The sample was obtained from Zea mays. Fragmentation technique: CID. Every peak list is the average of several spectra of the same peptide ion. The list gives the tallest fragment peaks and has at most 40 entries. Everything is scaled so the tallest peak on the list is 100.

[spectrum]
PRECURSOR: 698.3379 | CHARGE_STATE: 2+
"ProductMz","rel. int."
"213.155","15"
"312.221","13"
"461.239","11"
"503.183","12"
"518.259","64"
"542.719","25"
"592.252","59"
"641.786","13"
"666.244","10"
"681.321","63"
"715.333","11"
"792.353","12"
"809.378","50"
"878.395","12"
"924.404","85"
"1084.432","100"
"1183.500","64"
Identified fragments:
ion	m/z
y(4)	461.239
y(5) +G	518.259
y(6) +Y	681.321
y(7) +Q	809.378
y(8) +D	924.404
y(9) +C[Carbamidomethyl]	1084.432
y(9)^2	542.719
y(10) +V	1183.500
y(10)^2	592.252
y(11)^2 +V	641.786
b(2) +LV	213.155
b(3) +V	312.221
b(6) +C[Carbamidomethyl]DQ	715.333
b(7) +Y	878.395
y(7)-NH3	792.353
internal VC[Carbamidomethyl]DQ	503.183
Leading candidate: LVVC[Carbamidomethyl]DQYGSQAR
Match probability: 0.99
Formula: C58H94N18O20S | Share of listed intensity explained: 98% | Bond coverage: 8 of 11 | Residues whose order the peaks leave open: S9-R12